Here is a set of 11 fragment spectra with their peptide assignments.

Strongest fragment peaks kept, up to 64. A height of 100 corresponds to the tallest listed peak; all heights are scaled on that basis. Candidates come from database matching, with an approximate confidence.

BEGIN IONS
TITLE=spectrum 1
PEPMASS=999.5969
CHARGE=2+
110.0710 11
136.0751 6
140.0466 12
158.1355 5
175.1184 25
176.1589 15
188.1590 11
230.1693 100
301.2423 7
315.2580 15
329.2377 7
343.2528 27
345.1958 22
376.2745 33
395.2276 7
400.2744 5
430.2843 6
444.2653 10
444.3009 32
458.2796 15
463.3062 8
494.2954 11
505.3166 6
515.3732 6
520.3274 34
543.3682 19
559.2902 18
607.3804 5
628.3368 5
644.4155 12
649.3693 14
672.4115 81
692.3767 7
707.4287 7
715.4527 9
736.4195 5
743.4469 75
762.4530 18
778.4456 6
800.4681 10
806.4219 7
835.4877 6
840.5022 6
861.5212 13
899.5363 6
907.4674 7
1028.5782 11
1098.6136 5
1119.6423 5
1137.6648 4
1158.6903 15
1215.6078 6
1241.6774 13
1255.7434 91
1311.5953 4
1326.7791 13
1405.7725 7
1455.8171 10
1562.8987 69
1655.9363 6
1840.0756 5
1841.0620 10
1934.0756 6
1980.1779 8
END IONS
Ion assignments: cleaved tag at 230.1693, y10 at 1255.7434, b4 at 672.4115, b5 at 743.4469, y3 at 520.3274, y1 at 376.2745, b2 at 444.3009, b1 at 343.2528, b3 at 543.3682, y5 at 762.4530, a1 at 315.2580, y9 at 1158.6903, y4 at 649.3693, y11 at 1326.7791, y6 at 861.5212, a4 at 644.4155, internal-PPTVV at 494.2954, y12 at 1455.8171, a5 at 715.4527, y2 at 463.3062, internal-PPTV at 395.2276, y14 at 1655.9363, a3 at 515.3732, b6 at 840.5022, internal-PPTVVL at 607.3804, b9 at 1137.6648
Call: [+229.1629]-LTVEAPPTVVLEGSK[+229.1629]
Confidence: 0.99
Error: -1.1 ppm

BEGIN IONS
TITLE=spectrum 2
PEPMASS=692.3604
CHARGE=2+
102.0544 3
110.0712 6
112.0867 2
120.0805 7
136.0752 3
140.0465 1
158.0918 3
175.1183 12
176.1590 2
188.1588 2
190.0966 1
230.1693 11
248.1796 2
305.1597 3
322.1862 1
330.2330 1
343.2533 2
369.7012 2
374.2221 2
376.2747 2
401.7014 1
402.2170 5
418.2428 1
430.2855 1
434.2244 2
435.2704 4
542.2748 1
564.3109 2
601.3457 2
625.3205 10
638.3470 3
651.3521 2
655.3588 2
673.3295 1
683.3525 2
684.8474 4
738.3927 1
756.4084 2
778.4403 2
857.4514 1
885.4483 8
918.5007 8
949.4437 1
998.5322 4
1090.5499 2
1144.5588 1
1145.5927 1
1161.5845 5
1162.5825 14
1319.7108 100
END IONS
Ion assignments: y1 at 175.1183, cleaved tag at 230.1693, y8-CH4SO at 918.5007, b7-CH4SO at 885.4483, F immonium at 120.0805, b2 at 402.2170, y3 at 435.2704, b8-CH4SO at 998.5322, y2-NH3 at 305.1597, y1-NH3 at 158.0918, E immonium at 102.0544, b5-CH4SO at 655.3588, a2 at 374.2221, b6-CH4SO at 756.4084, y4 at 564.3109, y6 at 778.4403, R-NH3 immonium at 112.0867, parent-H2O²⁺ at 683.3525, y3-NH3 at 418.2428, y2 at 322.1862, b4-CH4SO at 542.2748, b9-CH4SO at 1145.5927, b7 at 949.4437
Call: [+229.1629]-GDGM[+15.9949]LTELFR
Confidence: 0.99
Error: -0.3 ppm

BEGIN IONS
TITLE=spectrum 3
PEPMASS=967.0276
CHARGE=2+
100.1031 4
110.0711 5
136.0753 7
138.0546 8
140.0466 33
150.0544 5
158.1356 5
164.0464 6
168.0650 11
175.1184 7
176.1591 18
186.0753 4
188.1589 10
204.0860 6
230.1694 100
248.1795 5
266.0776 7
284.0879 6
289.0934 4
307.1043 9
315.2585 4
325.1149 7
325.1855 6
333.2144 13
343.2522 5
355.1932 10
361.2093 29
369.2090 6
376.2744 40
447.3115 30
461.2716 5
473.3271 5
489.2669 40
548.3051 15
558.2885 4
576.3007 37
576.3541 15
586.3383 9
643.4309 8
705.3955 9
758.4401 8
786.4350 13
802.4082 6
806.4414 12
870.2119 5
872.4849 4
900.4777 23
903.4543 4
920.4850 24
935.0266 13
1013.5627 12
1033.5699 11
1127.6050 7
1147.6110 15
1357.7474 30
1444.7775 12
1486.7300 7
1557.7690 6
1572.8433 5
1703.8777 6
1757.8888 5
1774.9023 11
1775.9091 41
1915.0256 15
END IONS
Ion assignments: cleaved tag at 230.1694, b2 at 489.2669, y1 at 376.2744, b3 at 576.3007, y10 at 1357.7474, y2 at 447.3115, b1 at 361.2093, y6 at 920.4850, b6 at 900.4777, a3 at 548.3051, y8 at 1147.6110, y3 at 576.3541, a1 at 333.2144, b5 at 786.4350, y11 at 1444.7775, b7 at 1013.5627, y5 at 806.4414, y7 at 1033.5699, y4 at 705.3955, a5 at 758.4401, b8 at 1127.6050, b11 at 1486.7300, internal-PIN at 325.1855, b12 at 1557.7690, a2 at 461.2716, y12 at 1572.8433, y6-NH3 at 903.4543, b3-H2O at 558.2885, a6 at 872.4849
Call: [+229.1629]-MQSPININTEEAK[+229.1629]
Confidence: 0.99
Error: +0.7 ppm

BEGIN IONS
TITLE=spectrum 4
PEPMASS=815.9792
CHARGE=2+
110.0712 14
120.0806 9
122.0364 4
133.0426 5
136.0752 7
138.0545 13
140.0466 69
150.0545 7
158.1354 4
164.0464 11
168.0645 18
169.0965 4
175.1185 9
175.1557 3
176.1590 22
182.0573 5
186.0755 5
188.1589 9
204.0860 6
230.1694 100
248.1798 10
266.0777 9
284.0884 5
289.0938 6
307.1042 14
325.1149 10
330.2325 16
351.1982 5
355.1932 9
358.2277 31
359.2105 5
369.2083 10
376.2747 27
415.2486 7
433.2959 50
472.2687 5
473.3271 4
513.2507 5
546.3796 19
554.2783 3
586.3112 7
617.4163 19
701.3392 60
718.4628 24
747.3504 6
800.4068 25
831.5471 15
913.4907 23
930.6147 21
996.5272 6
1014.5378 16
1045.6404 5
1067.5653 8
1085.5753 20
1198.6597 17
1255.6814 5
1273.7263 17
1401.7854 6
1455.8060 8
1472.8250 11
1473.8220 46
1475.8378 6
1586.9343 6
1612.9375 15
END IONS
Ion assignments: cleaved tag at 230.1694, b5 at 701.3392, y2 at 433.2959, b1 at 358.2277, y1 at 376.2747, b6 at 800.4068, y5 at 718.4628, b7 at 913.4907, y7 at 930.6147, b9 at 1085.5753, y3 at 546.3796, y4 at 617.4163, y11 at 1273.7263, b10 at 1198.6597, b8 at 1014.5378, a1 at 330.2325, y6 at 831.5471, b9-H2O at 1067.5653, b4 at 586.3112, b2 at 415.2486, b8-H2O at 996.5272, b11 at 1255.6814, b3 at 472.2687, y8 at 1045.6404
Call: [+229.1629]-QGGNDVLTAIGK[+229.1629]
Confidence: 0.99
Error: -1.1 ppm

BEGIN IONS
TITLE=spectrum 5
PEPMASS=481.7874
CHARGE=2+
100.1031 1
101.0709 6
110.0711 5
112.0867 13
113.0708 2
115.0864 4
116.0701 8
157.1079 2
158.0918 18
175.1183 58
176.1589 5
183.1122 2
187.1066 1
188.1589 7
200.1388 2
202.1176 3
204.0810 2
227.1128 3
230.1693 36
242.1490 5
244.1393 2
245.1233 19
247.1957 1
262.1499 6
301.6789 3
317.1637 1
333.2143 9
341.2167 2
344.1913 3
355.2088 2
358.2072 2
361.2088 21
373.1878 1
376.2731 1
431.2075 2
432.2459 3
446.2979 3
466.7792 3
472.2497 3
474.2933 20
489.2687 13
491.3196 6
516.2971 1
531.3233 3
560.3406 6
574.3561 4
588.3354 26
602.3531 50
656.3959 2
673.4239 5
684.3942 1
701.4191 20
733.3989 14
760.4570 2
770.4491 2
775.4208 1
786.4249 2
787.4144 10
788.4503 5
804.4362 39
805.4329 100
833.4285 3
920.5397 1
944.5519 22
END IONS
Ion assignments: y1 at 175.1183, cleaved tag at 230.1693, b4 at 588.3354, b1 at 361.2088, b5 at 701.4191, y2-NH3 at 245.1233, y1-NH3 at 158.0918, R-NH3 immonium at 112.0867, b3 at 489.2687, a1 at 333.2143, a4 at 560.3406, y2 at 262.1499, a5 at 673.4239, b6 at 788.4503, b2 at 432.2459, y5 at 531.3233, a6 at 760.4570, y1-H2O at 157.1079, y3-NH3 at 358.2072, y2-H2O at 244.1393, internal-AGVI at 341.2167
Call: [+229.1629]-MAGVISR
Confidence: 0.99
Error: +2.1 ppm

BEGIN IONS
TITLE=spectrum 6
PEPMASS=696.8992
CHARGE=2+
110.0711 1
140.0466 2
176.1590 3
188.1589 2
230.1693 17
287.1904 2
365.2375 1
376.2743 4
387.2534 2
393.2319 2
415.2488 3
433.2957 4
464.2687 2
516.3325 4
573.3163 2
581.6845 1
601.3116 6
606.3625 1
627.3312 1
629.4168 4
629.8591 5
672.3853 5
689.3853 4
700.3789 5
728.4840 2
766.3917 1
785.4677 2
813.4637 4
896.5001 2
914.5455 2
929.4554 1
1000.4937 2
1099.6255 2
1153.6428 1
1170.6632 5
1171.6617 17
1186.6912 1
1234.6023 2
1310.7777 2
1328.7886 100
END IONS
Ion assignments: cleaved tag at 230.1693, b4 at 601.3116, a5 at 672.3853, b5 at 700.3789, y3-CH4SO at 516.3325, b6 at 813.4637, y2 at 433.2957, y1 at 376.2743, y4-CH4SO at 629.4168, b2 at 415.2488, y5-CH4SO at 728.4840, b7-CH4SO at 896.5001, b1 at 287.1904, a6 at 785.4677, y7-CH4SO at 914.5455, a4 at 573.3163, a2 at 387.2534, b8-NH3 at 1000.4937
Call: [+229.1629]-GQGEVLM[+15.9949]GK[+229.1629]
Confidence: 0.90
Error: -0.7 ppm

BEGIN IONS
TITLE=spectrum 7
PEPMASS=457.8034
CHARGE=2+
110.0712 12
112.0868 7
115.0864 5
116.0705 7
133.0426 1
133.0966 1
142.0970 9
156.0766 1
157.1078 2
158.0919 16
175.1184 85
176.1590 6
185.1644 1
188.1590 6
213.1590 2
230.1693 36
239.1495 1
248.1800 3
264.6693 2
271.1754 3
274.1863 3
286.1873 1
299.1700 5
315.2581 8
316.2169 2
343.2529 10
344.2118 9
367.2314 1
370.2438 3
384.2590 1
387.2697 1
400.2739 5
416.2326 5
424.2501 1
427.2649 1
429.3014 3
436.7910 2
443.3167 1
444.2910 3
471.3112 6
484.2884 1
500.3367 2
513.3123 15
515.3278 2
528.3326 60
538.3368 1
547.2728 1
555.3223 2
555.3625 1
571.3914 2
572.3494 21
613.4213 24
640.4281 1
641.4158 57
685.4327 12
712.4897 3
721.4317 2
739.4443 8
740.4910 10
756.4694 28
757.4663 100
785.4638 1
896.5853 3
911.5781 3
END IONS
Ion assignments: y1 at 175.1184, b4 at 528.3326, b5 at 641.4158, cleaved tag at 230.1693, a5 at 613.4213, y6 at 572.3494, y1-NH3 at 158.0919, b6 at 740.4910, b1 at 343.2529, a1 at 315.2581, R-NH3 immonium at 112.0868, b3 at 471.3112, internal-GAGI at 299.1700, b2 at 400.2739, y2 at 274.1863, y3-NH3 at 370.2438, a6 at 712.4897, y4 at 444.2910, y1-H2O at 157.1078, y6-NH3 at 555.3223, y5 at 515.3278, a4 at 500.3367, internal-IV at 213.1590, internal-IV-CO at 185.1644, y3 at 387.2697, a3 at 443.3167, y4-NH3 at 427.2649
Call: [+229.1629]-LGAGIVR
Confidence: 0.99
Error: +1.2 ppm

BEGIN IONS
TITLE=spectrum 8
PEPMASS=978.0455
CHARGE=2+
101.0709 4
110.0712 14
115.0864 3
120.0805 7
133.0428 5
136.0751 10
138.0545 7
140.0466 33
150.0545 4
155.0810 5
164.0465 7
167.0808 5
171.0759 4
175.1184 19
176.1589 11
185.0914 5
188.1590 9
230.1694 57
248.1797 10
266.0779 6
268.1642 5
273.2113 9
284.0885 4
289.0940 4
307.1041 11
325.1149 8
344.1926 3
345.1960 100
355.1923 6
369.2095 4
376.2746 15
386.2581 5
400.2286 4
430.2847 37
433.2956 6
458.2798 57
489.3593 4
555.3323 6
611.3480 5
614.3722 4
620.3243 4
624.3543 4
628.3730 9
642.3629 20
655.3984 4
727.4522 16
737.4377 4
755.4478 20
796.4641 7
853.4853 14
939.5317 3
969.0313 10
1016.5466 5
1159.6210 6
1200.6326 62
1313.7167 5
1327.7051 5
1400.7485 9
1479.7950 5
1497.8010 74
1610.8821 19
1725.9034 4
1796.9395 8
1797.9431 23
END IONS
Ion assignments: b1 at 345.1960, y15 at 1497.8010, y12 at 1200.6326, b2 at 458.2798, cleaved tag at 230.1694, a2 at 430.2847, b5 at 755.4478, b4 at 642.3629, y16 at 1610.8821, y1 at 175.1184, a5 at 727.4522, y9 at 853.4853, Y immonium at 136.0751, parent-H2O²⁺ at 969.0313, y14 at 1400.7485, y6 at 628.3730, y8 at 796.4641, b9 at 1159.6210, b3 at 555.3323, internal-PGL at 268.1642, y13 at 1313.7167, y10 at 1016.5466, y6-NH3 at 611.3480, y15-H2O at 1479.7950, internal-GP at 155.0810, internal-PS-H2O at 167.0808, b11 at 1327.7051, internal-PS at 185.0914, a4 at 614.3722, b4-H2O at 624.3543, b5-H2O at 737.4377, b7 at 939.5317, y3-NH3 at 344.1926
Call: [+229.1629]-DIPSLPSYGPAPGLVSR
Confidence: 0.99
Error: +1.9 ppm

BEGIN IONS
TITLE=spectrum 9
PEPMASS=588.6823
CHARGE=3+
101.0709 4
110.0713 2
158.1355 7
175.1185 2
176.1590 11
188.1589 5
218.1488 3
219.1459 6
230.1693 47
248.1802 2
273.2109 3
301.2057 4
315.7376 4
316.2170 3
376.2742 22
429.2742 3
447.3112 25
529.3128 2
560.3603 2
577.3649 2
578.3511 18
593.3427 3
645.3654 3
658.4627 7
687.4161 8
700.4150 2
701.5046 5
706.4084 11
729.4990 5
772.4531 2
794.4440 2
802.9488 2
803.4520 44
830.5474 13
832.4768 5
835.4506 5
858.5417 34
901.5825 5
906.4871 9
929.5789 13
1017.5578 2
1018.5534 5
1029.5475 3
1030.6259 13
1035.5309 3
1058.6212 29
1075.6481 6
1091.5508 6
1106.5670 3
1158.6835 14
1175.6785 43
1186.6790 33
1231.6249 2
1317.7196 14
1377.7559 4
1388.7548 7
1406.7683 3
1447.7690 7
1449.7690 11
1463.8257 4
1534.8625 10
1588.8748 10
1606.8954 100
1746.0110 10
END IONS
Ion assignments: cleaved tag at 230.1693, b4 at 858.5417, b7 at 1186.6790, b6 at 1058.6212, y2 at 447.3112, y1 at 376.2742, y3 at 578.3511, b8 at 1317.7196, a7 at 1158.6835, a4 at 830.5474, b5 at 929.5789, a6 at 1030.6259, y4 at 706.4084, y6 at 906.4871, b9 at 1388.7548, b2 at 658.4627, y5 at 835.4506, a3 at 701.5046, b3 at 729.4990, a5 at 901.5825, b1 at 301.2057, y9 at 1463.8257, Q immonium at 101.0709, y8 at 1106.5670, y7 at 1035.5309, a1 at 273.2109
Call: [+229.1629]-AK[+229.1629]AEAEQMAK[+229.1629]
Confidence: 0.99
Error: +1.7 ppm

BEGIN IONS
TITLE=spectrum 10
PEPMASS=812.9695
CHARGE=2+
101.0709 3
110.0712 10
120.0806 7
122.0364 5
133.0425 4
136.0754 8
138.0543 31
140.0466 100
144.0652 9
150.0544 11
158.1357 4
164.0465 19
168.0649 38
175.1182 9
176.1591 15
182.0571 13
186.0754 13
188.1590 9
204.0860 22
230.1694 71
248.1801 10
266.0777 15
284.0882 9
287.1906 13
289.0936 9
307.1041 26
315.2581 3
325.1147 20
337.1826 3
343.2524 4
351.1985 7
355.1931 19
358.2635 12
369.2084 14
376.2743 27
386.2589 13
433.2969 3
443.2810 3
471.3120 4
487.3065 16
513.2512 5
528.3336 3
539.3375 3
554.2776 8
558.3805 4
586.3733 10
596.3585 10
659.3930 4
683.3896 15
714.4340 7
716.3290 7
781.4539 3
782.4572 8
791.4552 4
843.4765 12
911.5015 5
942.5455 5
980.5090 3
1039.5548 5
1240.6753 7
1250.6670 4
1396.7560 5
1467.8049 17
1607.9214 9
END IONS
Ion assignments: cleaved tag at 230.1694, y1 at 376.2743, b3 at 487.3065, y4 at 683.3896, b2 at 386.2589, b1 at 287.1906, a2 at 358.2635, b6 at 843.4765, y3 at 596.3585, b4 at 586.3733, Y immonium at 136.0754, y5 at 782.4572, b5 at 714.4340, y6 at 911.5015, y7 at 1039.5548, b7 at 942.5455, a4 at 558.3805, Q immonium at 101.0709, y2 at 539.3375
Call: [+229.1629]-GVTVQEVSGYK[+229.1629]
Confidence: 0.99
Error: +0.4 ppm

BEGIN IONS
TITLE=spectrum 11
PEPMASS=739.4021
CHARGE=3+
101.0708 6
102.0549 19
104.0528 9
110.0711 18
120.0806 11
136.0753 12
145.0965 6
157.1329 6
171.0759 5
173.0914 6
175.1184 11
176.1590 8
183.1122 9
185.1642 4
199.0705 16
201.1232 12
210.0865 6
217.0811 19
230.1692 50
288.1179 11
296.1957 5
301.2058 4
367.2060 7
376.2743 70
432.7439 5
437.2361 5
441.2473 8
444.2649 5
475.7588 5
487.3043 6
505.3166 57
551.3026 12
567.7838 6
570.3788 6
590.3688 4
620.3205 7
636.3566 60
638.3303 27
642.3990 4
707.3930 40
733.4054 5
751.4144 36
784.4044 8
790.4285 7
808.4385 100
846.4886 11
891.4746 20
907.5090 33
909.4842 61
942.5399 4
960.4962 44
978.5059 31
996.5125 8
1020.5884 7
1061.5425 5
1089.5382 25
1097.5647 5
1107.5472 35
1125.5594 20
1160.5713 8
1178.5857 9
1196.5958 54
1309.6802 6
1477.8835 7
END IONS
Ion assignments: b6 at 808.4385, y1 at 376.2743, b7 at 909.4842, y3 at 636.3566, y2 at 505.3166, b10 at 1196.5958, cleaved tag at 230.1692, y4 at 707.3930, b5 at 751.4144, b9-H2O at 1107.5472, y6 at 907.5090, b8-H2O at 978.5059, b4 at 638.3303, b9 at 1125.5594, b7-H2O at 891.4746, E immonium at 102.0549, internal-SE at 217.0811, internal-SE-H2O at 199.0705, b3 at 551.3026, Y immonium at 136.0753, internal-SL at 201.1232, internal-SEA at 288.1179, b10-H2O at 1178.5857, internal-SL-H2O at 183.1122, M immonium at 104.0528, b8 at 996.5125, y7 at 1020.5884, b4-H2O at 620.3205, b6-H2O at 790.4285, internal-TA-CO at 145.0965, y2-H2O at 487.3043, internal-TA at 173.0914, b11 at 1309.6802, a9 at 1097.5647, b1 at 301.2058
Call: [+229.1629]-ASYSLGTSEAIVTAMEK[+229.1629]
Confidence: 0.99
Error: +1.5 ppm

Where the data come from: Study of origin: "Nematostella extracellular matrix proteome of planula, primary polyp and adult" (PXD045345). The biological source of the sample is Nematostella vectensis. For digestion, trypsin was used. Data acquired on Q Exactive.